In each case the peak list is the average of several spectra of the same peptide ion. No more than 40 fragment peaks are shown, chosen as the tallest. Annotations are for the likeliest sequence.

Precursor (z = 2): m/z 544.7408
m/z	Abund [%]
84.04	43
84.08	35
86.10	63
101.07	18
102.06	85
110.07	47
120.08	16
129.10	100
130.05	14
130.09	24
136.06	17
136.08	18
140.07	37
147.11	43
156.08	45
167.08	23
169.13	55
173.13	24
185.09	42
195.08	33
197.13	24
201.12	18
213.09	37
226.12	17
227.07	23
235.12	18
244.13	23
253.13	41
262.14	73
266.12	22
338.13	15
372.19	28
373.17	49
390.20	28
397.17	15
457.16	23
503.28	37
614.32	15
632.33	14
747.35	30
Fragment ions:
  147.11 y1 +K
  262.14 y2 +D
  390.20 y3 +Q
  503.28 y4 +L
  632.33 y5 +E
  747.35 y6 +D
  213.09 b2 +Q[-17.0265]T
  457.16 b4 +ED
  129.10 y1-H2O
  130.09 y1-NH3
  244.13 y2-H2O
  372.19 y3-H2O
  373.17 y3-NH3
  614.32 y5-H2O
  195.08 b2-H2O
  84.04 a1
  185.09 a2
  84.08 imm. K-NH3
  86.10 imm. L/I
  101.07 imm. Q
  102.06 imm. E
Peptide: Q[-17.0265]TEDELQDK (99%)
Formula: C44H69N11O21; Explained intensity: 63%; Cleavages seen: 7 of 8; Residues the ladder does not order: Q1-T2

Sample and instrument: The sample was obtained from Escherichia coli. Precursor fragmentation: HCD.